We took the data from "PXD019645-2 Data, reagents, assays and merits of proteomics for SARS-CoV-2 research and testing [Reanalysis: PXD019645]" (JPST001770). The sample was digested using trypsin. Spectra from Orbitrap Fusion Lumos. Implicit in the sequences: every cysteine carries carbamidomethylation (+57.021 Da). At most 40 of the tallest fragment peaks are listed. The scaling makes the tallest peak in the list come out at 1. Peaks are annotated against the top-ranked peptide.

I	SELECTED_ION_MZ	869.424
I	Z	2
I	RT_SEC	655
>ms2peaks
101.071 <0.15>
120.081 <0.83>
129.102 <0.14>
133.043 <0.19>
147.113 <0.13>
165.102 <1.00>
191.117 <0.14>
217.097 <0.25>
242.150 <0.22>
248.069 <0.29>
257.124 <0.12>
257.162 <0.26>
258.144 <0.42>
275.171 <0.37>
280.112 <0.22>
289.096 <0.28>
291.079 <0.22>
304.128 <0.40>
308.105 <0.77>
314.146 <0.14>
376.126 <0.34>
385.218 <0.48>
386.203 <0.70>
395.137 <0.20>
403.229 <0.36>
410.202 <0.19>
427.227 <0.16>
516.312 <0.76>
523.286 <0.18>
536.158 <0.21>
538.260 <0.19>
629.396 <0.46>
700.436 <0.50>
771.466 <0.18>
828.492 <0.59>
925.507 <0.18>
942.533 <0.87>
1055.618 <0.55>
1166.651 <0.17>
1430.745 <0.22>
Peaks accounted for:
147.113 y1 +K
275.171 y2 +Q
403.229 y3 +Q
516.312 y4 +L
629.396 y5 +L
700.436 y6 +A
771.466 y7 +A
828.492 y8 +G
942.533 y9 +N
1055.618 y10 +L
1430.745 y13 +SCQ
308.105 b2 +FC
395.137 b3 +S
129.102 y1-H2O
257.162 y2-H2O
258.144 y2-NH3
385.218 y3-H2O
386.203 y3-NH3
925.507 y9-NH3
1166.651 y11-NH3
280.112 a2
242.150 internal QL
248.069 internal CS
257.124 internal QQ
289.096 internal CQ
314.146 internal NGAA
376.126 internal SCQ
536.158 internal CSCQ
101.071 imm Q
120.081 imm F
133.043 imm C(cam)
Possible peptides:
1. FCSCQLNGAALLQQK [50%]
2. FCSCQLNGAALIQQK [50%]
Neutral mass: 1736.833 Da